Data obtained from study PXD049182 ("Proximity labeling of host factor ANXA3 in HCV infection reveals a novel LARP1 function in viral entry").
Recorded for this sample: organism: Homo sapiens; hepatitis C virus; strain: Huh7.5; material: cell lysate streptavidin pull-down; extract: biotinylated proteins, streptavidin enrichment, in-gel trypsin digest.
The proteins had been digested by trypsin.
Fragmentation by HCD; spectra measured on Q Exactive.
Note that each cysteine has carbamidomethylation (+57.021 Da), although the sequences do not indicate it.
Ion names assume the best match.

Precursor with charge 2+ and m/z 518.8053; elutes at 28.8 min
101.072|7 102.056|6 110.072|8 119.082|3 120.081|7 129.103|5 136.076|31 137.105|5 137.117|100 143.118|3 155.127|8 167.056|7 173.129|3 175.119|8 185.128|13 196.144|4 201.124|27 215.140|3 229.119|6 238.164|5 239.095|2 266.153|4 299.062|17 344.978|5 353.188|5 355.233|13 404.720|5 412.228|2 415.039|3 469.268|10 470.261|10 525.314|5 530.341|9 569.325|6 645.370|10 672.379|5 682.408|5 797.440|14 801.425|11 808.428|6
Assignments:
ion	m/z
imm. Q	101.072
imm. E	102.056
imm. F	120.081
y1-H2O	137.117
y1	155.127
y3	412.228
y7++	469.268
y4	525.314
y5	672.379
y6	801.425
Proposed sequence: VK[+8.0142]EFLQEK[+8.0142]
Confidence: strong, 90%
Modified residues: a heavy SILAC label on K2 and a heavy SILAC label on K8
Monoisotopic mass: 1035.5935 Da
Cleavages seen: 6 of 7
Precursor neutral mass: 1035.596 Da